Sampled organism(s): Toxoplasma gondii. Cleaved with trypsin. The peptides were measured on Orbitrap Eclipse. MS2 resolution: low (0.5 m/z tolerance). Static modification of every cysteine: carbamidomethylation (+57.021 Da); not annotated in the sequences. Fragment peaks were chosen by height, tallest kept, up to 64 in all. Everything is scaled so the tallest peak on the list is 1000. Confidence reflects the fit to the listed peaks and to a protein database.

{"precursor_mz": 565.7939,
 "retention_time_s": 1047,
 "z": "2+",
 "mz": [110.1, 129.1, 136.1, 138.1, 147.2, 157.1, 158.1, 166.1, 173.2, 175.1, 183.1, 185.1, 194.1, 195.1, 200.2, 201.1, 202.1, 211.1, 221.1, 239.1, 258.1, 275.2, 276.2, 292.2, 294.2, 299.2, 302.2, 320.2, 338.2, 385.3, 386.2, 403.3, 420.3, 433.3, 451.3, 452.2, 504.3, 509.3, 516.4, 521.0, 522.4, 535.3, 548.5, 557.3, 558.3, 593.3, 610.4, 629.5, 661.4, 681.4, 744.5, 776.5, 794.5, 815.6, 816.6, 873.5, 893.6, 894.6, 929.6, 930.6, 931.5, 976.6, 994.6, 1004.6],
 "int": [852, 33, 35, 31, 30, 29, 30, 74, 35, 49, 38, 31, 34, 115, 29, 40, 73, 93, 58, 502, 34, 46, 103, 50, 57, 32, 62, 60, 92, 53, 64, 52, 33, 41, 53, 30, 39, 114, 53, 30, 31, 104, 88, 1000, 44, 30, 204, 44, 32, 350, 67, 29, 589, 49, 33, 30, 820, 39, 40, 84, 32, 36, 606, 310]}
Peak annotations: 147.2 [y_1 +K]; 275.2 [y_2 +Q]; 403.3 [y_3 +Q]; 516.4 [y_4 +I]; 629.5 [y_5 +L]; 744.5 [y_6 +D]; 815.6 [y_7 +A]; 929.6 [y_8 +N]; 202.1 [b_2 +SN]; 129.1 [y_1-18]; 258.1 [y_2-17]; 386.2 [y_3-17]; 185.1 [b_2-17]; 299.2 [b_3-17]
Ranking:
1. SNNADLIQQK, 0.99
Modified residues: none
Elemental formula: C46H79N15O18
Backbone bonds with an ion: 8 of 9
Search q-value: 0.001
Source protein: V-type proton ATPase subunit a (TGME49_232830, A0A125YQ93)
Species: Toxoplasma gondii